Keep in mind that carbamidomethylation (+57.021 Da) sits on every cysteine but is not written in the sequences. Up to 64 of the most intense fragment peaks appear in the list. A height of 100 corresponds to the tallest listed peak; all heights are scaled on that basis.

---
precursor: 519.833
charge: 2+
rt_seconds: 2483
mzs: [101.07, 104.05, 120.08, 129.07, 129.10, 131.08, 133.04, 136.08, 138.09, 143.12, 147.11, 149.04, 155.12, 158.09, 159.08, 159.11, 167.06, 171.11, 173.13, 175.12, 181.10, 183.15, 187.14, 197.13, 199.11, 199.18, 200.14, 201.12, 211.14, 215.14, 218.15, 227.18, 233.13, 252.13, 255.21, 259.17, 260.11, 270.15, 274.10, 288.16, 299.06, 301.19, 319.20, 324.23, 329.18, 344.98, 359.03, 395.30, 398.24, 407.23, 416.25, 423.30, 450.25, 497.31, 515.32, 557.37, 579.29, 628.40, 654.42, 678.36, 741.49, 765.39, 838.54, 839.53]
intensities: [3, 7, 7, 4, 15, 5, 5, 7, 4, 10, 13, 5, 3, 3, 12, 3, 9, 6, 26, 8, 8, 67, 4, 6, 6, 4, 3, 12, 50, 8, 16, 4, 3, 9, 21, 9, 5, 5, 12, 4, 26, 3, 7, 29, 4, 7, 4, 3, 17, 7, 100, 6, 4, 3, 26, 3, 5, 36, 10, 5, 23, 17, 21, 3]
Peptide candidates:
#1 VTPLIVPTAK - 0.99
Mods: none
Matched intensity: 47%
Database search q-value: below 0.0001
Precursor neutral mass: 1037.651 Da
Order not fixed by the main ion series: V1-T2
Assigned peaks: {"129.10": "y1-H2O", "147.11": "y1", "173.13": "a2", "200.14": "y2-H2O", "201.12": "b2", "218.15": "y2", "252.13": "PTA-H2O internal", "270.15": "PTA internal", "301.19": "y3-H2O", "319.20": "y3", "324.23": "PLI internal", "398.24": "y4-H2O", "416.25": "y4", "423.30": "PLIV internal", "497.31": "y5-H2O", "515.32": "y5", "628.40": "y6", "741.49": "y7", "838.54": "y8"}
Probably co-isolated: TGLSVEQFR (2+), giving b2 159.08, y1 175.12, y3 450.25, y4 579.29, y5 678.36, y6 765.39

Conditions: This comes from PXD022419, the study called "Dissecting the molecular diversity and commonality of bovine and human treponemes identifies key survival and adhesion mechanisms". The sample: material: cell pellet. Proteolysis: trypsin. The data come from Q Exactive.